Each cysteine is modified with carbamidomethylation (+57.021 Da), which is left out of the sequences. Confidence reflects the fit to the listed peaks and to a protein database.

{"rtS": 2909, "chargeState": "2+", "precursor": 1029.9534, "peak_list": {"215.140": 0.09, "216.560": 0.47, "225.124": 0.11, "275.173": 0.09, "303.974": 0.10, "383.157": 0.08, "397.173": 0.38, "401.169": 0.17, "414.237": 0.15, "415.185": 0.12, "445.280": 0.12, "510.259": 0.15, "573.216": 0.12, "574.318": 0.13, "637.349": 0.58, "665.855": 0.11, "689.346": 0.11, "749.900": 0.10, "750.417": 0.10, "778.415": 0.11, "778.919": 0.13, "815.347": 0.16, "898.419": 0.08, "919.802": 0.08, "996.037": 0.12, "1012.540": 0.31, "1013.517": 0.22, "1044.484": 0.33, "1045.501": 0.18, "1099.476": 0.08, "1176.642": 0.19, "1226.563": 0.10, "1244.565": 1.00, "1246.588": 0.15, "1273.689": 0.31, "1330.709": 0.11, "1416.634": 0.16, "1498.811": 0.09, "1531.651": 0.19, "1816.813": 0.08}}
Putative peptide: ELGDLDGDP(ox)SPEEDEGIQK
Estimated probability: 70%
Measured neutral mass: 2057.892 Da
Interpreted peaks: 215.14 a2; 225.12 b2-H2O; 275.17 y2; 397.17 b4-H2O; 401.17 GDLD internal; 415.19 b4; 445.28 y4; 510.26 b5-H2O; 574.32 y5; 689.35 y6; 815.35 b8; 1044.48 y9; 1226.56 y11-H2O; 1244.57 y11; 1416.63 y13; 1531.65 y14

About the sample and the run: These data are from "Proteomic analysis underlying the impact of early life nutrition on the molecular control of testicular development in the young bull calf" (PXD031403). The sample derives from Bos taurus. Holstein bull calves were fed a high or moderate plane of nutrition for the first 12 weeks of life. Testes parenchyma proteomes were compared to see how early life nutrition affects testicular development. Recorded for this sample: material: testes parenchyma. The protein sample was treated with trypsin for digestion. Instrument: Q Exactive; fragmentation: HCD.